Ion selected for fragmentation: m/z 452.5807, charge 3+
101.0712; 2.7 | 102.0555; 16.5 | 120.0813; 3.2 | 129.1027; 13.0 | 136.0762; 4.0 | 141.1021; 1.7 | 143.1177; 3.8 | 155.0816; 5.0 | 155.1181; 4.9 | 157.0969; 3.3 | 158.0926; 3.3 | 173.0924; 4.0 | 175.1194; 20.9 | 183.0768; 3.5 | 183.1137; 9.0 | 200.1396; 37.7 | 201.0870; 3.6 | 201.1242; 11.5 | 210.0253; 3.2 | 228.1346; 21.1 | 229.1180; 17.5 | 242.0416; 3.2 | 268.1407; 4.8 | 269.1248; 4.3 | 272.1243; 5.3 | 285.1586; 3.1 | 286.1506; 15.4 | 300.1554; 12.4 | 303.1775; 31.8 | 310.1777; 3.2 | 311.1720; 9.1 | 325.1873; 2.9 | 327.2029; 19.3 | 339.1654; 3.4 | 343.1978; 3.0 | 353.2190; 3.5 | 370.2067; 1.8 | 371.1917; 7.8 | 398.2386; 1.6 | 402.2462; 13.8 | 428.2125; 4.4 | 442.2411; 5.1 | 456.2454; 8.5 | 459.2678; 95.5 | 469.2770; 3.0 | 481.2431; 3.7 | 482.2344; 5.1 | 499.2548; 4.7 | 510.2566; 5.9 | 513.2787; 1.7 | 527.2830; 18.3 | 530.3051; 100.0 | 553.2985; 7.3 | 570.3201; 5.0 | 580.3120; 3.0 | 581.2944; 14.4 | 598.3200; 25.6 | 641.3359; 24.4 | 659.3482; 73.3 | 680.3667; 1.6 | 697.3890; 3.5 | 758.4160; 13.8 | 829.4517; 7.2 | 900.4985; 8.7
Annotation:
y1 +R: 175.12
y2 +Q: 303.18
y3 +V: 402.25
y4 +G: 459.27
y5 +A: 530.31
y6 +E: 659.35
y7 +V: 758.42
y8 +A: 829.45
y9 +A: 900.50
b2 +NL: 228.13
b3 +V: 327.20
b4 +E: 456.25
b5 +A: 527.28
b6 +A: 598.32
b7 +V: 697.39
y1-NH3: 158.09
y2-NH3: 286.15
y4-NH3: 442.24
y5-NH3: 513.28
y6-H2O: 641.34
b3-NH3: 310.18
b5-NH3: 510.26
b6-H2O: 580.31
b6-NH3: 581.29
b7-NH3: 680.37
a2: 200.14
internal GV-CO: 129.10
internal GV: 157.10
internal EA-CO: 173.09
internal EA-H2O: 183.08
internal EA: 201.09
internal VE-CO: 201.12
internal VE: 229.12
internal EAA: 272.12
internal GVQ: 285.16
internal VEA: 300.16
internal VEAA: 371.19
imm. Q: 101.07
imm. E: 102.06
Leading candidate: NLVEAAVEAGVQR
Posterior probability: 99%
Lower-ranked matches: nothing close
Formula: C57H98N18O20
Error: -0.2 ppm
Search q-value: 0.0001
Neutral mass: 1354.720 Da
Residues the ladder does not order: N1-L2

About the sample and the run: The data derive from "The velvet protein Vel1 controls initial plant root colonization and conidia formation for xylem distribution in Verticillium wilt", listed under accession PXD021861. Origin (species): Verticillium dahliae JR2. Experimental condition: strain: JR2; material: mycelium; medium: potato dextrose medium; time: 72 h growth; extract: GFP-Trap affinity pull-down. For digestion, trypsin was used. Mass spectrometer: Q Exactive HF. These are deconvoluted peaks, so an ion of higher charge, the precursor included, can appear at its 1+ m/z.